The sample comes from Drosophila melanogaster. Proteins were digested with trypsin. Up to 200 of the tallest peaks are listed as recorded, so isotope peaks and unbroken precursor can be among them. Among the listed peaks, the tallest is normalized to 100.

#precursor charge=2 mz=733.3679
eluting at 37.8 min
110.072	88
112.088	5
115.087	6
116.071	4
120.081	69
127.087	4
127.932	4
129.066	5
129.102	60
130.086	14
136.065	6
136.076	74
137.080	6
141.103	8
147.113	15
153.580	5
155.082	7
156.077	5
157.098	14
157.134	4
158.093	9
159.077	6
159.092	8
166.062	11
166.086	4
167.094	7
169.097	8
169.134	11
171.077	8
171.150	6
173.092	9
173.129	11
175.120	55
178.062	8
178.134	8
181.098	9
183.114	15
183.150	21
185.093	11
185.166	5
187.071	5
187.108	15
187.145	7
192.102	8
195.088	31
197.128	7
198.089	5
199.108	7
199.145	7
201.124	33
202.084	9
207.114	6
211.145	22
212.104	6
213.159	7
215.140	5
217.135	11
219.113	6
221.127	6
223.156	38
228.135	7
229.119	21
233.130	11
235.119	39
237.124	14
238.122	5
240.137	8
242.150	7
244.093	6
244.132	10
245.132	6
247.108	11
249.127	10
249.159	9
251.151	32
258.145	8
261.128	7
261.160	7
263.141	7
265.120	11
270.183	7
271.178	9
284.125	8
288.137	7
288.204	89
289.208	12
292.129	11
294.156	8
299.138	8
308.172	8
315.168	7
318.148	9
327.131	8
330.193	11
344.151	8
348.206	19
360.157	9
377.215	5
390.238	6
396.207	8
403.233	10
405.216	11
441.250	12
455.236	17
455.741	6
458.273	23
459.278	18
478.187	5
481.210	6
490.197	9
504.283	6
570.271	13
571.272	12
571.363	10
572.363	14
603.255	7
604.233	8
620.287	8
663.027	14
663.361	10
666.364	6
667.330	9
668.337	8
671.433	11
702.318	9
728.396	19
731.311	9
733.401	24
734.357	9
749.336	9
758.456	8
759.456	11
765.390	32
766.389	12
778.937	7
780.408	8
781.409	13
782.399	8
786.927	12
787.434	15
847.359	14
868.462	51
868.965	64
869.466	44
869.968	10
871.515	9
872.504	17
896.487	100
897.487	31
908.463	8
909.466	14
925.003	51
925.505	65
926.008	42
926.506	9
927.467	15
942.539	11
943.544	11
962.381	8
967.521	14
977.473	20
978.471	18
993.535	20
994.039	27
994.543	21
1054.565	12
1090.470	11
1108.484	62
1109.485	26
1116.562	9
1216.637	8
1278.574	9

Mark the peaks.
175.120 [y1], 288.204 [y2], 403.233 [y3], 728.396 [y6], 896.487 [y8], 967.521 [y9], 1054.565 [y10], 265.120 [b2], 158.093 [y1-NH3], 271.178 [y2-NH3], 247.108 [b2-H2O], 481.210 [b4-H2O], 237.124 [a2], 240.137 [internal-APA], 112.088 [imm(R-NH3)], 120.081 [imm(F)], 136.076 [imm(Y)], 137.080 [imm(Y) 13C], 289.208 [y2 13C], 897.487 [y8 13C]

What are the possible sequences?
YTFSAPAPLDDLR
Est. probability: 0.99